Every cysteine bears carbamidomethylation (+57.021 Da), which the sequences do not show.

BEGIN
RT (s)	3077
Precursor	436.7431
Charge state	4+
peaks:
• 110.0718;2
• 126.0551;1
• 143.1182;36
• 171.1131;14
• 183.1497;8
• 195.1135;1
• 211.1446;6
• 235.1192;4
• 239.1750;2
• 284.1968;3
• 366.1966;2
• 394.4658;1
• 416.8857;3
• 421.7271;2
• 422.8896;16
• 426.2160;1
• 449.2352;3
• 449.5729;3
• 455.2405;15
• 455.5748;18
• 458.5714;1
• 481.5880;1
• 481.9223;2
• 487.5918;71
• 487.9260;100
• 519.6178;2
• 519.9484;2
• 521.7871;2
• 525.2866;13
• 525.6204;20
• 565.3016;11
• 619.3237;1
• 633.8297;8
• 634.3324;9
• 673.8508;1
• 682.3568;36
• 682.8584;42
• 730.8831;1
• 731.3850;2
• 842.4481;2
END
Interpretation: GLLPPHSSLPWMRPR
Posterior probability: 99%
Competing matches: none
Explained intensity: 95%; Cleavages seen: 7 of 14; Observed mass: 1742.943 Da
Peaks accounted for: {"y6": 842.4481, "y6(2+)": 421.7271, "y8(2+)": 521.7871, "y9(2+)": 565.3016, "y10(2+)": 633.8297, "y10(3+)": 422.8896, "y11(2+)": 682.3568, "y11(3+)": 455.2405, "y12(2+)": 730.8831, "y12(3+)": 487.5918, "y13(3+)": 525.2866, "b2": 171.1131, "b3": 284.1968, "y11-NH3(2+)": 673.8508, "a2": 143.1182, "internal LP-CO": 183.1497, "internal PP": 195.1135, "internal LP": 211.1446, "internal PH": 235.1192, "internal PPHSSL": 619.3237, "Imm-H": 110.0718, "y11(3+) iso1": 455.5748, "y12(3+) iso1": 487.9260, "y13(3+) iso1": 525.6204, "y10(2+) iso1": 634.3324, "y11(2+) iso1": 682.8584, "y12(2+) iso1": 731.3850}

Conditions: Derived from Homo sapiens. Fragmentation type: HCD.